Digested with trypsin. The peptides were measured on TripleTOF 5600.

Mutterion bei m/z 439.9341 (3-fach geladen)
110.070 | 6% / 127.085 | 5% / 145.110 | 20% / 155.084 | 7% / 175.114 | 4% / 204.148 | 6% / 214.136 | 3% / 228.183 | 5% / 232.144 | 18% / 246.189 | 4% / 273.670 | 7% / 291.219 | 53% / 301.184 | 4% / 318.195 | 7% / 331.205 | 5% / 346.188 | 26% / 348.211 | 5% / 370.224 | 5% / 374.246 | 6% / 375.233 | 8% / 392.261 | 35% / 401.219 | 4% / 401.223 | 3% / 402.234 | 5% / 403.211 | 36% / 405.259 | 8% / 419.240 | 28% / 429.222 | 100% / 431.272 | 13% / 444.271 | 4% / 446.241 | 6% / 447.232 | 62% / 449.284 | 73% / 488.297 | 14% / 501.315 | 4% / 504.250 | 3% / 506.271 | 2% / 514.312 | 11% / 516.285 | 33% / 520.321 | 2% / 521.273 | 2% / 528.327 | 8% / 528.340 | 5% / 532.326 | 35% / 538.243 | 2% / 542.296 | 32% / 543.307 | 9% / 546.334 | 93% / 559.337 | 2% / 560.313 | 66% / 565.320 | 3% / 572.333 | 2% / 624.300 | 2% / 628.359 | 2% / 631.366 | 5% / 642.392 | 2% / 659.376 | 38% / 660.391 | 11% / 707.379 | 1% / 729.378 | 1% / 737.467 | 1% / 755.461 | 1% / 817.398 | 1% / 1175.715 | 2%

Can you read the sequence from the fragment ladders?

Charge 3+ and m/z 439.9341 put the neutral mass of the precursor at 1316.780 Da.

We read the y series from the C-terminus, starting from water plus a proton (19.018):
y1 291.219: +272.201 = K(+144.10)
y2 392.261: +101.042 = T
y3 449.284: +57.023 = G
y4 546.334: +97.050 = P
The whole peptide (MH+) lies 771.45 above the last y ion, matching an open gap

b-ion series, N-terminus onward, starting at 1.007 (a proton):
b1 232.144: +231.137 = S with the terminal +144.10
b2 346.188: +114.044 = N
b3 447.232: +101.044 = T
b4 560.313: +113.081 = L/I
b5 659.376: +99.063 = V

Given the precursor mass, the b ion at 659.376 and the y ion at 546.334 break bonds that are 113.09 apart: L/I

The matched sequence, (itraq4)-SNTLVIPGTK(itraq4), has a theoretical mass of 1316.791 Da. The mass differences alone cannot distinguish L from I.

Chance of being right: 99%
Marked peaks: 429.222 -> b3-H2O | 546.334 -> y4 | 449.284 -> y3 | 560.313 -> b4 | 447.232 -> b3 | 291.219 -> y1 | 659.376 -> b5 | 392.261 -> y2 | 542.296 -> b4-H2O | 419.240 -> a3 | 346.188 -> b2 | 145.110 -> intact tag | 232.144 -> b1 | 431.272 -> y3-H2O | 375.233 -> y2-NH3 | 528.327 -> y4-H2O | 273.670 -> y4++ | 318.195 -> a2 | 374.246 -> y2-H2O | 204.148 -> a1 | 642.392 -> y5-NH3